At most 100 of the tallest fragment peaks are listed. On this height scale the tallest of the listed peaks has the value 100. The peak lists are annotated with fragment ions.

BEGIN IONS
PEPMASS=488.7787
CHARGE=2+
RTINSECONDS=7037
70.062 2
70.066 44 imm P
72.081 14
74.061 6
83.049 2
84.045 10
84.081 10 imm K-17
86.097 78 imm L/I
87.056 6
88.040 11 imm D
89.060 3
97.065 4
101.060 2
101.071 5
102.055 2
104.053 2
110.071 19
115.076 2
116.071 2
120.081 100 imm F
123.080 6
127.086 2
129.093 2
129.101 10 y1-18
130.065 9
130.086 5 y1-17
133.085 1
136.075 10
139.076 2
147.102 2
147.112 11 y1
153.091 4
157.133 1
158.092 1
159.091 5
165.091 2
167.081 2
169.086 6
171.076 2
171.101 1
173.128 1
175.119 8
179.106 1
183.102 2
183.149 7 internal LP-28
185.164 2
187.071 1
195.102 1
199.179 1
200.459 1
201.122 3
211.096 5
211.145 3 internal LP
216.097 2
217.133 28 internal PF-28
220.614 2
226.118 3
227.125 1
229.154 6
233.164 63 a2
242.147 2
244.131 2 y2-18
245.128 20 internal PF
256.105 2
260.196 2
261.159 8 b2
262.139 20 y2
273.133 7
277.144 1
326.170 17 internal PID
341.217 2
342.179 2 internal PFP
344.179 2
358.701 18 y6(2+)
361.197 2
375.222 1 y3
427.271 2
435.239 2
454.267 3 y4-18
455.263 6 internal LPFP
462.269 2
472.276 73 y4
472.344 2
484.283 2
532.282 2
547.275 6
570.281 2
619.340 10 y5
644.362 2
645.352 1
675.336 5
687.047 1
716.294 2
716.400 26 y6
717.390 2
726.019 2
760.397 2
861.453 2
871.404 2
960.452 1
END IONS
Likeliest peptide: FLPFPIDK - 99%
Theoretical neutral mass: 975.5430 Da | Error: -0.1 ppm | Explained intensity: 70% | Bonds covered: 6 of 7 | Protein match: X-ray repair cross-complementing protein 5 (Xrcc5, P27641) | Observed mass: 975.543 Da | Termini: one end was not made by the enzyme | Residues the ladder does not order: F1-L2

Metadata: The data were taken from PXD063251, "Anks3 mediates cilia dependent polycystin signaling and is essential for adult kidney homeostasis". Sample: Mus musculus. Experimental condition: strain: Pkd1 flox/flox; Pax8rtTA; TetOCre; material: primary kidney cell culture; extract: anti-Anks3 immunoprecipitate, 75 kDa gel band. Enzyme: trypsin. Data were collected on Q Exactive Plus.